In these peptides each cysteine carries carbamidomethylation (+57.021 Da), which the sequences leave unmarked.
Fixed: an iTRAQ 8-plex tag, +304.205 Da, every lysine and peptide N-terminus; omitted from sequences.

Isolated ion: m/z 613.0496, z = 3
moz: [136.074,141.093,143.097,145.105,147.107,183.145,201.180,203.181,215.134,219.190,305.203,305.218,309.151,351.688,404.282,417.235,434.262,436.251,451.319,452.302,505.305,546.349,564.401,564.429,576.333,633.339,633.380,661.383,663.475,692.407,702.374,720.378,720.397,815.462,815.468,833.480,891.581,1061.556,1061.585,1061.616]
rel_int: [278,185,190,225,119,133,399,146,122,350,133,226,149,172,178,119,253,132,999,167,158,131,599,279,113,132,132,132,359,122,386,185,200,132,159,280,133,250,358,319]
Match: EAQSILDLVIK
Match confidence: 99%
Other possibilities: none close
Formula: C69[13C]14H145N19[15N]2O24
Calculated monoisotopic mass: 1836.1182 Da
Explained intensity: 41%
Stretches of unproven order: A2-Q3
Annotation: y1 451.32 | y2 564.40 | b4-H2O 702.37 | y3 663.48 | b7 1061.59 | b5 833.48 | b1 434.26 | b4 720.38 | y5 891.58 | b3 633.34 | b5-H2O 815.46

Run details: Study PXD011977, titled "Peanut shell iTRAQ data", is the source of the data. Sample species: Arachis hypogaea. Sample details: run type: fraction series; material: shell; extract: high-pH reversed-phase peptide fraction; itraq channels: mixed treatment conditions. For digestion, trypsin was used. Instrument = TripleTOF 5600.